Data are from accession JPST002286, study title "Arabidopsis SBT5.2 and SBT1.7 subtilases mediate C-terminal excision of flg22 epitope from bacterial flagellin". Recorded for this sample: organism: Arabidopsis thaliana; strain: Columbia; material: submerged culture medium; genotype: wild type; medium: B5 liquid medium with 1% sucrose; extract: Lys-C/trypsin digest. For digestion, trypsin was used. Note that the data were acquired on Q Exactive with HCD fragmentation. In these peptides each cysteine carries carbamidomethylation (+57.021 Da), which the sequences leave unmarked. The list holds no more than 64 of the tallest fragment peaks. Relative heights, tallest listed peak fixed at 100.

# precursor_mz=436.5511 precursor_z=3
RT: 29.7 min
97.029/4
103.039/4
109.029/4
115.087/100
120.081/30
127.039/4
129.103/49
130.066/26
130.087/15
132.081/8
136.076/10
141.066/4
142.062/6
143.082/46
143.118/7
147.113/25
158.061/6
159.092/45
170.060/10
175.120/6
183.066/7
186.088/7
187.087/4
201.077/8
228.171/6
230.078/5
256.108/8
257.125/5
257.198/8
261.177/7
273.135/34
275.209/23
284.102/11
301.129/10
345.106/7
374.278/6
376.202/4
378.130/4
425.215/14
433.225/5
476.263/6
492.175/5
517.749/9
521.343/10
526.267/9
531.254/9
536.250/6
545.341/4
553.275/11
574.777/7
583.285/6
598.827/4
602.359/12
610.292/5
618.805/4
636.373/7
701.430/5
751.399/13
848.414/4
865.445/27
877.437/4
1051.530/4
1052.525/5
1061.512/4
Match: AANWNDDFVKK (prob. 0.99)
Modified residues: none
Theoretical neutral mass: 1306.6306 Da
Error: +0.7 ppm
Matched intensity: 72%
Backbone bonds with an ion: 10 of 10
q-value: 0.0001
Precursor neutral mass: 1306.631 Da
Residues the ladder does not order: none
Matched peaks:
97.029/4 n/a
103.039/4 n/a
109.029/4 n/a
115.087/100 a2+
120.081/30 immonium F
127.039/4 n/a
129.103/49 y1-H2O+
130.066/26 n/a
130.087/15 y1-NH3+
132.081/8 n/a
136.076/10 n/a
141.066/4 n/a
142.062/6 n/a
143.082/46 b2+
143.118/7 n/a
147.113/25 y1+
158.061/6 n/a
159.092/45 immonium W
170.060/10 n/a
175.120/6 n/a
183.066/7 n/a
186.088/7 internal AN
187.087/4 n/a
201.077/8 n/a
228.171/6 internal VK
230.078/5 internal ND
256.108/8 n/a
257.125/5 b3+
257.198/8 y2-H2O+
261.177/7 y4++
273.135/34 internal NW-CO
275.209/23 y2+
284.102/11 n/a
301.129/10 internal NW
345.106/7 internal NDD
374.278/6 y3+
376.202/4 y6++
378.130/4 internal DDF
425.215/14 n/a
433.225/5 y7++
476.263/6 n/a
492.175/5 internal NDDF
517.749/9 y8-NH3++
521.343/10 y4+
526.267/9 y8++
531.254/9 n/a
536.250/6 n/a
545.341/4 n/a
553.275/11 n/a
574.777/7 y9-NH3++
583.285/6 y9++
598.827/4 n/a
602.359/12 n/a
610.292/5 y10-NH3++
618.805/4 y10++
636.373/7 y5+
701.430/5 n/a
751.399/13 y6+
848.414/4 y7-NH3+
865.445/27 y7+
877.437/4 n/a
1051.530/4 y8+
1052.525/5 y8+ 13C
1061.512/4 n/a